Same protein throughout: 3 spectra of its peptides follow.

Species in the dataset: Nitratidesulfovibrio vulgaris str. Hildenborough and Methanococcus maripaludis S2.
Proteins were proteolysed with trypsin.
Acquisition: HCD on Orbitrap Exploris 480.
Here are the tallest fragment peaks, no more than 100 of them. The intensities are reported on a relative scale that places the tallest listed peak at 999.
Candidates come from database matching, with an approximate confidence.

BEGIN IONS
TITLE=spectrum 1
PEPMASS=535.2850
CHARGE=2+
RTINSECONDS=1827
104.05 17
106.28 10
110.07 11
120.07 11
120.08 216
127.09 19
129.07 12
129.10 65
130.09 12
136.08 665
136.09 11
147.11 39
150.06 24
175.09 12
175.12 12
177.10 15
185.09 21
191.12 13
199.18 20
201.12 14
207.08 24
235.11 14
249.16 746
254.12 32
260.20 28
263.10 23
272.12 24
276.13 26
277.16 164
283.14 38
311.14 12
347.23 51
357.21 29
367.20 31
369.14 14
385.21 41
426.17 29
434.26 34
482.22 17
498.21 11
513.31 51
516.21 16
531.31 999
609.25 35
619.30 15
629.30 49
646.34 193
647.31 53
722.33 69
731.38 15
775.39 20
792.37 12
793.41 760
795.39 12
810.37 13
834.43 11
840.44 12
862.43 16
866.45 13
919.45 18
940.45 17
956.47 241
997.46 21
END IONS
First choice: LYFDPSSLK [very high, 99%]
Fragment ions: 120.08 = imm(F), 129.10 = y1-H2O, 130.09 = y1-NH3, 136.08 = imm(Y), 147.11 = y1, 185.09 = internal PS, 201.12 = internal SL, 235.11 = internal FD-CO, 249.16 = a2, 254.12 = internal PSS-H2O, 260.20 = y2, 263.10 = internal FD, 272.12 = internal PSS, 277.16 = b2, 283.14 = internal YF-CO, 311.14 = internal YF, 347.23 = y3, 385.21 = internal PSSL, 426.17 = internal YFD, 434.26 = y4, 513.31 = y5-H2O, 531.31 = y5, 646.34 = y6, 775.39 = y7-H2O, 792.37 = b7-H2O, 793.41 = y7, 810.37 = b7, 956.47 = y8

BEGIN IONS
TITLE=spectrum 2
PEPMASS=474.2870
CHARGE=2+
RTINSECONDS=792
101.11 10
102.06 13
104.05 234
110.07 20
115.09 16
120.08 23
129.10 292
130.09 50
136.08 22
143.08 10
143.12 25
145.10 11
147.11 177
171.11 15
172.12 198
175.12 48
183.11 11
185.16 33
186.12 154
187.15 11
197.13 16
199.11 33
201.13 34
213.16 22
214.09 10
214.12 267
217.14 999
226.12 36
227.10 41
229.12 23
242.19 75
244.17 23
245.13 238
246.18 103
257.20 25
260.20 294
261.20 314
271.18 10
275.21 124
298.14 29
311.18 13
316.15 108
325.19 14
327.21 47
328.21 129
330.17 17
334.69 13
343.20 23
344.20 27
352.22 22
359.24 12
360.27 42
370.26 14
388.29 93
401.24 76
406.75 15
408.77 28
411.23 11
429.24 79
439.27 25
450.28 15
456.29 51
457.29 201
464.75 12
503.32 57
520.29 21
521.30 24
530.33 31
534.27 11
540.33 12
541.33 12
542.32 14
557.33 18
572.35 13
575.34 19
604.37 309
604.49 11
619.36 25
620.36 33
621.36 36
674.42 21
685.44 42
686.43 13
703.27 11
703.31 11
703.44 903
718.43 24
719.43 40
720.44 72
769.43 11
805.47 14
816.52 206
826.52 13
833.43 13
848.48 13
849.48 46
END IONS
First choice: MIVTDIKK [very high, 99%]
Fragment ions: 101.11 = imm(K), 104.05 = imm(M), 129.10 = y1-H2O, 130.09 = y1-NH3, 147.11 = y1, 185.16 = internal IV-CO, 213.16 = internal IV, 217.14 = a2, 242.19 = internal IK, 245.13 = b2, 257.20 = y2-H2O, 275.21 = y2, 298.14 = internal VTD-H2O, 316.15 = internal VTD, 330.17 = internal TDI, 344.20 = b3, 352.22 = y6²⁺, 388.29 = y3, 408.77 = y7²⁺, 429.24 = internal IVTD, 503.32 = y4, 604.37 = y5, 703.44 = y6, 816.52 = y7

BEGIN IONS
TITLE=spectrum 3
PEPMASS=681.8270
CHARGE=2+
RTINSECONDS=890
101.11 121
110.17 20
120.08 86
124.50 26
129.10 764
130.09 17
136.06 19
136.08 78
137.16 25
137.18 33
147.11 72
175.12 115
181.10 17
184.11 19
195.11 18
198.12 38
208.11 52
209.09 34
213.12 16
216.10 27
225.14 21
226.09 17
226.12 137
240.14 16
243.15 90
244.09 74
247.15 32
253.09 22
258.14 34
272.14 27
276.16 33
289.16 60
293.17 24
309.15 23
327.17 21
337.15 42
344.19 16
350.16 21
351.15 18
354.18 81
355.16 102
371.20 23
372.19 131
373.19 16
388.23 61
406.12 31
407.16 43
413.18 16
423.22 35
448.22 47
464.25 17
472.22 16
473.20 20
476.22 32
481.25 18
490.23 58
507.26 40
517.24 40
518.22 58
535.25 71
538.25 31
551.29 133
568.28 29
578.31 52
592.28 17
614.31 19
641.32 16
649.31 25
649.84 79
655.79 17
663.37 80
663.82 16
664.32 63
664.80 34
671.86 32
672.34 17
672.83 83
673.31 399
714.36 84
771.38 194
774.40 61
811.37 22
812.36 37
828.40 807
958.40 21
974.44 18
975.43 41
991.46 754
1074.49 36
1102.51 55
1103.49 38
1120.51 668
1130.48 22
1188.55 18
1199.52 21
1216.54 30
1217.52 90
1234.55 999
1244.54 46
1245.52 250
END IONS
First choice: KNEYGGYYVNR [very high, 99%]
Fragment ions: 101.11 = a1, 136.08 = imm(Y), 175.12 = y1, 216.10 = internal NE-CO, 225.14 = b2-H2O, 226.12 = b2-NH3, 243.15 = b2, 244.09 = internal NE, 272.14 = y2-NH3, 289.16 = y2, 344.19 = a3, 354.18 = b3-H2O, 355.16 = b3-NH3, 372.19 = b3, 388.23 = y3, 407.16 = internal NEY, 507.26 = a4, 517.24 = b4-H2O, 518.22 = b4-NH3, 535.25 = b4, 551.29 = y4, 592.28 = b5, 672.83 = parent-H2O²⁺, 673.31 = parent-NH3²⁺, 714.36 = y5, 771.38 = y6, 811.37 = y7-NH3, 812.36 = b7, 828.40 = y7, 958.40 = b8-NH3, 974.44 = y8-NH3, 975.43 = b8, 991.46 = y8, 1074.49 = b9, 1102.51 = y9-H2O, 1103.49 = y9-NH3, 1120.51 = y9, 1216.54 = y10-H2O, 1217.52 = y10-NH3, 1234.55 = y10

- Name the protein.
  Polyferredoxin (ehbK, Q6LWT2, Methanococcus maripaludis).

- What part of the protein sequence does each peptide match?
  MIVTDIKK (1-8), KNEYGGYYVNR (62-72), LYFDPSSLK (122-130).

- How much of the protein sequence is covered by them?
  Coverage: 28 of 481 residues, 6%.